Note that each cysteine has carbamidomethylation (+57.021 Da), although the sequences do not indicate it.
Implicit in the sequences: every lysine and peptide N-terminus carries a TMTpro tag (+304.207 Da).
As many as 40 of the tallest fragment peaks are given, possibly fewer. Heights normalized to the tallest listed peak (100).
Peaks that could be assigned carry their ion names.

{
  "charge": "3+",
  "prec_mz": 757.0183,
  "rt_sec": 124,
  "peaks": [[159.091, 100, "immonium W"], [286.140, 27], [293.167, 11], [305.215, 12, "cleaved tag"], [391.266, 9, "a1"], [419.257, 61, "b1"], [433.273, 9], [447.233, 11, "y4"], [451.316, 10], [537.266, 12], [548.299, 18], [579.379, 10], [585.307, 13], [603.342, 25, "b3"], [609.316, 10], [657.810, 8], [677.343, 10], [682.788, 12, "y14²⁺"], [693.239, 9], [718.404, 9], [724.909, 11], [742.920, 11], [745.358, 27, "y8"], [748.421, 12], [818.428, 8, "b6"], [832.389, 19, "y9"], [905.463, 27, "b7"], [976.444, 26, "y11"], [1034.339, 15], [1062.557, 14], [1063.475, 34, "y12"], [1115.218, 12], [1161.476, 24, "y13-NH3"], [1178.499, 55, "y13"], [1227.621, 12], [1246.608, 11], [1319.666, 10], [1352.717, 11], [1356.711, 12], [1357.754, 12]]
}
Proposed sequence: NPSSAGSWN[+0.9840]SGSSGPGSTGNR (99%)
Chemical formula: C85[13C]7H142N28[15N]2O37
Source protein: Fibrinogen alpha chain (FGA, P02671)
Species: Homo sapiens
Precursor neutral mass: 2268.033 Da

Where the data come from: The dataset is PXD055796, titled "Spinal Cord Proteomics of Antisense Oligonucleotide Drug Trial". The sample was obtained from Homo sapiens. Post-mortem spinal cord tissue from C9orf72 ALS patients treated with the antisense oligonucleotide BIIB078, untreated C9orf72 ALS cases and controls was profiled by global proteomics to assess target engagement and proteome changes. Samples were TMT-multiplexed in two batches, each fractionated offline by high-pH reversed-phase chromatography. Experimental condition: run type: fraction series; material: spinal cord tissue; extract: high-pH reversed-phase peptide fraction; fraction: 56. Cleaved with trypsin. Acquisition: HCD on Orbitrap Astral.